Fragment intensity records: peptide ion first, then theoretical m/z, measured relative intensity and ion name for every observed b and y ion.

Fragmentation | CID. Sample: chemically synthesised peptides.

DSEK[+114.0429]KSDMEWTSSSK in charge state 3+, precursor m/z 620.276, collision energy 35
203.066 40 b_2+
234.145 20 y_2+
321.177 60 y_3+
332.109 30 b_3+
348.172 80 y_6++
351.674 30 b_5++
395.190 50 b_6++
408.209 220 y_4+
412.693 80 y_7++
452.704 160 b_7++
478.213 120 y_8++
509.257 679 y_5+
518.224 140 b_8++
535.727 40 y_9++
574.247 180 b_4+
579.243 60 y_10++
582.745 999 b_9++
643.290 140 y_11++
675.785 250 b_10++
695.336 929 y_6+
702.342 50 b_5+
726.309 220 b_11++
764.359 270 y_12++
769.825 30 b_12++
789.374 40 b_6+
813.341 30 b_13++
824.378 400 y_7+
828.880 160 y_13++
856.857 40 b_14++
904.401 120 b_7+
955.419 180 y_8+
1035.441 40 b_8+
1070.446 30 y_9+
1157.478 20 y_10+
1164.484 40 b_9+

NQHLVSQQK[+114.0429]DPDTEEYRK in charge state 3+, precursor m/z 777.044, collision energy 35
243.109 57 b_2+
340.180 23 b_6++
380.168 114 b_3+
413.209 125 y_6++
466.277 148 y_3+
468.238 34 b_8++
470.722 57 y_7++
493.252 216 b_4+
519.249 897 y_8++
576.762 91 y_9++
589.307 91 b_9++
592.320 227 b_5+
595.320 91 y_4+
646.821 375 b_10++
679.352 68 b_6+
695.347 34 b_11++
697.831 102 y_10++
724.362 159 y_5+
752.861 238 b_12++
761.860 91 y_11++
803.384 23 b_13++
807.411 79 b_7+
825.410 284 y_6+
867.906 57 b_14++
869.406 193 y_13++
918.940 511 y_14++
932.427 34 b_15++
935.469 79 b_8+
940.437 57 y_7+
975.482 556 y_15++
1013.959 34 b_16++
1037.490 692 y_8+
1044.011 999 y_16++
1152.517 79 y_9+
1177.607 23 b_9+
1292.634 170 b_10+
1394.655 11 y_10+

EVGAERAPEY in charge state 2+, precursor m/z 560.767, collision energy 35
182.081 325 y_1+
229.118 120 b_2+
286.140 24 b_3+
311.124 169 y_2+
357.177 48 b_4+
405.709 36 b_8++
408.177 999 y_3+
418.201 36 y_7++
446.712 301 y_8++
470.230 361 b_9++
479.214 289 y_4+
486.219 48 b_5+
496.246 36 y_9++
635.315 337 y_5+
642.321 84 b_6+
713.358 397 b_7+
764.357 481 y_6+
810.410 24 b_8+
835.394 60 y_7+
892.416 638 y_8+
939.453 144 b_9+

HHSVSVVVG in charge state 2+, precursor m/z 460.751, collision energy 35
175.108 70 y_2+
274.176 20 y_3+
373.701 410 b_7++
423.235 999 b_8++
647.326 40 b_6+
746.394 290 b_7+

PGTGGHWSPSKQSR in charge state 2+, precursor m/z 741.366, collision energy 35
262.151 30 y_2+
313.151 20 b_4+
370.172 20 b_5+
390.210 80 y_3+
488.254 30 y_8++
507.231 320 b_6+
518.305 50 y_4+
556.783 140 y_9++
585.294 70 y_10++
605.337 60 y_5+
610.794 10 b_12++
613.805 180 y_11++
654.310 40 b_13++
664.329 270 y_12++
693.310 679 b_7+
702.389 859 y_6+
780.342 300 b_8+
789.421 999 y_7+
877.395 20 b_9+
964.427 40 b_10+
975.501 779 y_8+
1092.522 80 b_11+
1112.560 130 y_9+
1169.581 40 y_10+
1220.581 30 b_12+
1226.603 30 y_11+
1307.613 40 b_13+